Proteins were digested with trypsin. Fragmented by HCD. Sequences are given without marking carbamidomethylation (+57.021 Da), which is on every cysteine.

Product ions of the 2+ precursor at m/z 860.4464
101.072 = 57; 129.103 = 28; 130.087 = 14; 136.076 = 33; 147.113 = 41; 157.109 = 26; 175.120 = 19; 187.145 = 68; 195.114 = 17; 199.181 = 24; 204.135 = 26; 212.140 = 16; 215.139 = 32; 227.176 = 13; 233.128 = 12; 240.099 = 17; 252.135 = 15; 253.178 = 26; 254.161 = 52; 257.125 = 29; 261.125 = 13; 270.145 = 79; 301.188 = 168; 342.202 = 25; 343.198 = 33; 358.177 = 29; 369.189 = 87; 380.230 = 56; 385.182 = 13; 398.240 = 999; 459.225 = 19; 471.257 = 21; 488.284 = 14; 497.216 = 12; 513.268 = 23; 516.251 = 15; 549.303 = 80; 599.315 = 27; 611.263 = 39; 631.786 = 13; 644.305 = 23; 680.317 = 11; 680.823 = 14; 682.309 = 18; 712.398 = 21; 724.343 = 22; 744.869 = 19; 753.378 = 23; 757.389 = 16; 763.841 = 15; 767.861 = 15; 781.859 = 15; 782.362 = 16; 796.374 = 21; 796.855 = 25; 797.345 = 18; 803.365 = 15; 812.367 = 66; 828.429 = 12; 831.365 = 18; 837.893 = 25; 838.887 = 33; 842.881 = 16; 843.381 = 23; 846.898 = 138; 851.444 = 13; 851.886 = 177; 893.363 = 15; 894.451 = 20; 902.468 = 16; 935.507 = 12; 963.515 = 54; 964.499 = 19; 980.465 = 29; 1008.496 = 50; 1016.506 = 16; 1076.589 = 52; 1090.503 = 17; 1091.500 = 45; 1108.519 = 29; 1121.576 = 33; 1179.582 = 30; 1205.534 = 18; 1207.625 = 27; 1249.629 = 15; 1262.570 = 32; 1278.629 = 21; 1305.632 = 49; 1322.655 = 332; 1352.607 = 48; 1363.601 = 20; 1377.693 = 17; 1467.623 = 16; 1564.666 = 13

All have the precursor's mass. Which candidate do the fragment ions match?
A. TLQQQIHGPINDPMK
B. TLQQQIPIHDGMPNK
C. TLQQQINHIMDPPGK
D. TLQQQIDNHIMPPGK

Choice C, TLQQQINHIMDPPGK. b and y ions that find a matching peak: 11 for A, 11 for B, 21 for C and 15 for D.

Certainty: 0.99
Peaks accounted for:
ion	m/z
Imm-Q	101.072
y1-18	129.103
y1-17	130.087
y1	147.113
a2	187.145
int(PP)	195.114
y2	204.135
b2	215.139
int(PPG)	252.135
int(QQ)	257.125
y3	301.188
b3	343.198
y4-18	380.230
int(QQQ)	385.182
y4	398.240
b4	471.257
int(HIMD)	497.216
y5	513.268
b5	599.315
y6	644.305
b6	712.398
y13-17^2	744.869
y13^2	753.378
y7	757.389
parent-18^2	851.444
y8	894.451
y9	1008.496
b9	1076.589
y10	1121.576
b10	1207.625
y11	1249.629
b11-17	1305.632
b11	1322.655
y12	1377.693